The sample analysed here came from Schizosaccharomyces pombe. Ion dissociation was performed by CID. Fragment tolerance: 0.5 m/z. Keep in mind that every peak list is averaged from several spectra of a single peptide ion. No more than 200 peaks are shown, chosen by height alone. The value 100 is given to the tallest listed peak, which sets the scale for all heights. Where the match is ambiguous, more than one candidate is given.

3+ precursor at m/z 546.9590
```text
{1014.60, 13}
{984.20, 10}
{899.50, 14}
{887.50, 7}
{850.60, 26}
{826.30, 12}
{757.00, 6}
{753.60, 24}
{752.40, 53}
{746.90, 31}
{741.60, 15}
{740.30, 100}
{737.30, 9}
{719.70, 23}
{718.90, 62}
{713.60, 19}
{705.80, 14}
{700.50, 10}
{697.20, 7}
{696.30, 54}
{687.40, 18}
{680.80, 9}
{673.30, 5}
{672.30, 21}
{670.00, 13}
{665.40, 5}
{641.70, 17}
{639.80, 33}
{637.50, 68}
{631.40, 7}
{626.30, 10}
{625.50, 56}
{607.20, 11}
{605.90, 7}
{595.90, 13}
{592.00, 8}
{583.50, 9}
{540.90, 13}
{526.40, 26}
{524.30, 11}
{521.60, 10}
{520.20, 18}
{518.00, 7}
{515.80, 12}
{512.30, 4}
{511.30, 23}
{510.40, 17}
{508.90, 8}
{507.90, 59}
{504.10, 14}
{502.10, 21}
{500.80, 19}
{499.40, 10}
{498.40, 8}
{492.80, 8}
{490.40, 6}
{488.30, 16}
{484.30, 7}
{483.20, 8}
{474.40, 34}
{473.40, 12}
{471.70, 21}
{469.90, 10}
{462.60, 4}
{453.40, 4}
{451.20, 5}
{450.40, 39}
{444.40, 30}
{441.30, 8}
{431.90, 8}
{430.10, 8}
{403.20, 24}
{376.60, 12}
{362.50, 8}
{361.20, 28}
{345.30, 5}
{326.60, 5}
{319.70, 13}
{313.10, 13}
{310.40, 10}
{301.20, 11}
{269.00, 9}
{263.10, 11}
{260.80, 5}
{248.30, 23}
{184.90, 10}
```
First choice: TPVDLVDFDYLITK, 99%
PTMs: none | Calculated mass: 1637.8552 Da | Intensity explained: 48% | Bond coverage: 9 of 13 | Residues the ladder does not order: T1-L5
Ion assignments:
- y2, 248.30
- y3, 361.20
- b8(2+), 444.40
- y7(2+), 450.40
- y4, 474.40
- b9-H2O(2+), 492.80
- b9(2+), 502.10
- y8(2+), 507.90
- b5, 526.40
- b10(2+), 583.50
- b6, 625.50
- y5, 637.50
- b11(2+), 639.80
- b12(2+), 696.30
- b7, 740.30
- b13(2+), 746.90
- y6, 752.40
- y6 M+1, 753.60
- b8, 887.50
- y7, 899.50
- y8, 1014.60